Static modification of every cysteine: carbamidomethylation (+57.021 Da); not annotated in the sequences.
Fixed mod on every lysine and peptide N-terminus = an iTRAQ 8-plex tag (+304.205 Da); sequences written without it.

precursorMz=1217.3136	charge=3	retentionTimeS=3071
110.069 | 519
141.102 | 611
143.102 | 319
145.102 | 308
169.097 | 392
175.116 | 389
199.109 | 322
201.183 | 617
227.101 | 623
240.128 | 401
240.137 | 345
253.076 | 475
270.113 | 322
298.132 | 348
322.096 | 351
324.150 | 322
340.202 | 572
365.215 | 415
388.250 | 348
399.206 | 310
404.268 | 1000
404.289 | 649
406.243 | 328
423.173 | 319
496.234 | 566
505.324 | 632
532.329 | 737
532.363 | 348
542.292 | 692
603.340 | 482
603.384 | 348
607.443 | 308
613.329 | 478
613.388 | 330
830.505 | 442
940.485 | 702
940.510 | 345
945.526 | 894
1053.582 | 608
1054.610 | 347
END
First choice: VQALNDVGFAPEPAAVMGHSGEDLPMVAPGNVR - 60%
Neutral mass: 3648.919 Da
Fragment annotation: 110.069 (imm(H)), 175.116 (y1), 603.384 (b3), 830.505 (b5), 940.510 (y9), 945.526 (b6), 1053.582 (y10)

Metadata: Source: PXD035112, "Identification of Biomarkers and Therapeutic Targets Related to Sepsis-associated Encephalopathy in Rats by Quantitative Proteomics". In terms of species, the sample is from Rattus norvegicus. The sample: strain: Sprague-Dawley; material: whole brain tissue; time: 24 h after surgery; mixed groups: cecal ligation and puncture sepsis and sham surgery. Digestion was done with trypsin. The instrument used was TripleTOF 5600.